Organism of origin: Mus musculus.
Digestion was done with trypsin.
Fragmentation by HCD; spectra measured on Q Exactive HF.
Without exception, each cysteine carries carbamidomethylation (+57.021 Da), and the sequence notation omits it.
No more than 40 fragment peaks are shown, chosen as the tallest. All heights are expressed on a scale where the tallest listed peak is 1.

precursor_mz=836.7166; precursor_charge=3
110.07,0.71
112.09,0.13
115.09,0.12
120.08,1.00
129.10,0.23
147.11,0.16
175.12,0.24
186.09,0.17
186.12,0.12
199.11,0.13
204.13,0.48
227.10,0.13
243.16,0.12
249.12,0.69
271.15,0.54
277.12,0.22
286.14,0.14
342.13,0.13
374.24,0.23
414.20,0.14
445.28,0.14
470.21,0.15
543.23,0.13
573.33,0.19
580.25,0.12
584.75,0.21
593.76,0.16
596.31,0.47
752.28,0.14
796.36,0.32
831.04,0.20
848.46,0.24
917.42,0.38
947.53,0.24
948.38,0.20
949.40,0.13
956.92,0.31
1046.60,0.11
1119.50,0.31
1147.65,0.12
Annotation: 120.08 imm. F, 110.07 imm. H, 271.15 b3, 596.31 b6, 917.42 y8, 796.36 b14(2+), 1119.50 y19(2+), 956.92 y16(2+), 175.12 y1, 831.04 p-NH3(3+), 112.09 imm. R-NH3, 580.25 y5, 243.16 a3
Call: GGRPLDQVQCVFPDTHVACSSR and a sodium ion in place of a proton (+21.982 Da), position not fixed by the fragments (35%)